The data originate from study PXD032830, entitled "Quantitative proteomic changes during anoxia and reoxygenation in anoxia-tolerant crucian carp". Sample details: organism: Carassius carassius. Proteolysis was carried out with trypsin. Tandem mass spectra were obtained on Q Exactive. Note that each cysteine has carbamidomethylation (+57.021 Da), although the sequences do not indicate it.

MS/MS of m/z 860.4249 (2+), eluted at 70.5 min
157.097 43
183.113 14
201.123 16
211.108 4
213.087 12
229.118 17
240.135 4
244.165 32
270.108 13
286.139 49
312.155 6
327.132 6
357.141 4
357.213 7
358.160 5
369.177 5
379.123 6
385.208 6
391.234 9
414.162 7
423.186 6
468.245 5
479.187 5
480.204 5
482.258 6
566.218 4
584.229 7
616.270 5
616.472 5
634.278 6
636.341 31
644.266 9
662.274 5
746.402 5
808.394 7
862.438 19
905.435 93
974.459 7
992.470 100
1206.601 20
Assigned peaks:
b2: 157.10
int IS-H2O: 183.11
int IS: 201.12
int VE-H2O: 211.11
int VE: 229.12
y2: 244.17
int PGD: 270.11
b3: 286.14
int PGDG: 327.13
int SPGD: 357.14
a4: 357.21
int EVE: 358.16
b4: 385.21
y3: 391.23
int PGDGS: 414.16
y6: 636.34
y9: 905.44
y10-H2O: 974.46
y10: 992.47
y12: 1206.60
Potential peptides:
1. GVEVETISPGDGSTFPK (confidence 0.99)
Mods: none; Elemental formula: C75H118N18O28; Precursor error: -0.6 ppm; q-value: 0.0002; Neutral mass: 1718.835 Da; Order taken from the database: G1-V2, T6-I7, P9-D11, G12-T14, P16-K17